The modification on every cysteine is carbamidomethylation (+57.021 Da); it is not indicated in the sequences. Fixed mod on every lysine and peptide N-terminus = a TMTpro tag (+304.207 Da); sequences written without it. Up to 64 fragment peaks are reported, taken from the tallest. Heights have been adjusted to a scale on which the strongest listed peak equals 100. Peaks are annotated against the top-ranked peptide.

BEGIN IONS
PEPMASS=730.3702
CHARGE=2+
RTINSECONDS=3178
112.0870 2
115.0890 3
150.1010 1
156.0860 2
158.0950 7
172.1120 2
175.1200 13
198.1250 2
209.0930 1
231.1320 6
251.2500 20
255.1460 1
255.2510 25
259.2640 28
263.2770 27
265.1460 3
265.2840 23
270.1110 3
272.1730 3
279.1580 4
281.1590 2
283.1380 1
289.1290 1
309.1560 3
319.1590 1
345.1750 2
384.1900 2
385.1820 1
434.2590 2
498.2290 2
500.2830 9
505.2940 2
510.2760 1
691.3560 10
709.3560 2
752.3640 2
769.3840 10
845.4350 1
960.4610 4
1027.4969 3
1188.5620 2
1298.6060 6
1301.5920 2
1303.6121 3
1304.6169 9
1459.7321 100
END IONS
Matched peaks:
- y1 +R, 175.1200
- y2 +P, 272.1730
- y4 +VE, 500.2830
- y7 +PGD, 769.3840
- b1 +E, 434.2590
- b2 +A, 505.2940
- b4 +GE, 691.3560
- b6 +PG, 845.4350
- b7 +D, 960.4610
- b9 +VE, 1188.5620
- y1-NH3, 158.0950
- y2-NH3, 255.1460
- y3-NH3, 384.1900
- y7-NH3, 752.3640
- p, 1459.7321
- imm. R-NH3, 112.0870
Top candidate: EAGEPGDVEPR
Estimated probability: 0.99
Not ruled out: none found
Modifications: only the fixed ones
Formula: C55[13C]7H99N15[15N]2O23
Calculated mass: 1458.7275 Da
Cleavages seen: 7 of 10
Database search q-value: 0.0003
Precursor neutral mass: 1458.726 Da

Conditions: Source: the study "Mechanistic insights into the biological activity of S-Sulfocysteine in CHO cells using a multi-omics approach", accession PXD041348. The sample is from Cricetulus griseus. Recorded for this sample: run type: fraction series; strain: CHO-K1 GS; material: cells; extract: tryptic peptides, high pH reversed-phase fraction; fraction: fraction 1. Proteins were subjected to digestion with trypsin. Data were collected on timsTOF Pro.